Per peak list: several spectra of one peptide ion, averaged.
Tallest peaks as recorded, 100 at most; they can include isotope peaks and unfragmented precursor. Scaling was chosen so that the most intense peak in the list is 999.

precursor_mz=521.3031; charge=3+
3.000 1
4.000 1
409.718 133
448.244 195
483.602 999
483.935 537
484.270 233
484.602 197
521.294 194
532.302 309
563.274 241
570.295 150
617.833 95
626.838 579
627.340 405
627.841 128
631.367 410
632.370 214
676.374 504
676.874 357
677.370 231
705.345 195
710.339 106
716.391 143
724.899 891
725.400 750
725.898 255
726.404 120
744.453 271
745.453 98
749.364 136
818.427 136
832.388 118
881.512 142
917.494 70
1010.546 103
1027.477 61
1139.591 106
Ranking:
#1 IPVLEEHLVGQLSK (prob. 99%)
PTMs: none
Bond coverage: 9 of 13
Fragment annotation: 409.718 is b(7)(2+) | 483.602 is y(13)(3+) | 483.935 is y(13)(3+) isotope | 484.270 is y(13)(3+) 2nd isotope | 484.602 is y(13)(3+) 3rd isotope | 521.294 is precursor(3+) | 532.302 is y(5) | 570.295 is y(10)(2+) | 617.833 is y(11)-H2O(2+) | 626.838 is y(11)(2+) | 627.340 is y(11)(2+) isotope | 627.841 is y(11)(2+) 2nd isotope | 631.367 is y(6) | 632.370 is y(6) isotope | 676.374 is y(12)(2+) | 676.874 is y(12)(2+) isotope | 677.370 is y(12)(2+) 2nd isotope | 705.345 is internal PVLEEH | 716.391 is y(13)-NH3(2+) | 724.899 is y(13)(2+) | 725.400 is y(13)(2+) isotope | 725.898 is y(13)(2+) 2nd isotope | 726.404 is y(13)(2+) 3rd isotope | 744.453 is y(7) | 745.453 is y(7) isotope | 818.427 is b(7) | 881.512 is y(8) | 1010.546 is y(9) | 1139.591 is y(10)

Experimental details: The sample analysed here came from Zea mays. Ions fragmented via CID.